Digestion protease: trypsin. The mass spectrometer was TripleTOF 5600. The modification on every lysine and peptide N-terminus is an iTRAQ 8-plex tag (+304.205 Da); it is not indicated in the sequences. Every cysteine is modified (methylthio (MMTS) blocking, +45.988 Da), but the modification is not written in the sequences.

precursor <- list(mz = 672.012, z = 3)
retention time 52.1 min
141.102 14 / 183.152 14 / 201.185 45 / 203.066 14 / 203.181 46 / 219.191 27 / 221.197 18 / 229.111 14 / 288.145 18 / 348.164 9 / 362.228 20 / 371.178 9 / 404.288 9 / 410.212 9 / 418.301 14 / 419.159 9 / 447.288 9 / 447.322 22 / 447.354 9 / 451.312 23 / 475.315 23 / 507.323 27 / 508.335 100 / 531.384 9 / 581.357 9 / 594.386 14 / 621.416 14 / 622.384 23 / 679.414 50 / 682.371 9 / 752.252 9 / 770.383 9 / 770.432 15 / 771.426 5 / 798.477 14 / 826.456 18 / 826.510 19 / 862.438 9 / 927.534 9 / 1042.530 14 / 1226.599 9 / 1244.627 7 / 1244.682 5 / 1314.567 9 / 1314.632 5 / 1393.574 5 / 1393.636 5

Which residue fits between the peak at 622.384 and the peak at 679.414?
The separation is 57.030, consistent with glycine (G) at residue mass 57.021.

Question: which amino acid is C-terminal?
Lysine, symbol K.

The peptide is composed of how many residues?
Residues: 13.

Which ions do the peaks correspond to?
y1: 451.31
y2: 508.34
y3: 621.42
y4: 770.43
b1: 362.23
b2: 475.32
b3: 622.38
b4: 679.41
b5: 826.46
b6: 927.53
b7: 1042.53
b9: 1244.63
b10: 1393.57
b9-18: 1226.60
a2: 447.32
a3: 594.39
a5: 798.48
internal DS: 203.07

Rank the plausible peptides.
GIFGFTDSDCIGK
Est. probability: 0.99

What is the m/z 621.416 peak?
m/z 621.416: y3, the last 3 residues (IGK), charge 1+.

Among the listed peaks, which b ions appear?
b1, b2, b3, b4, b5, b6, b7, b9 and b10.

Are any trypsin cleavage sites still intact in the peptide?
Count: 0.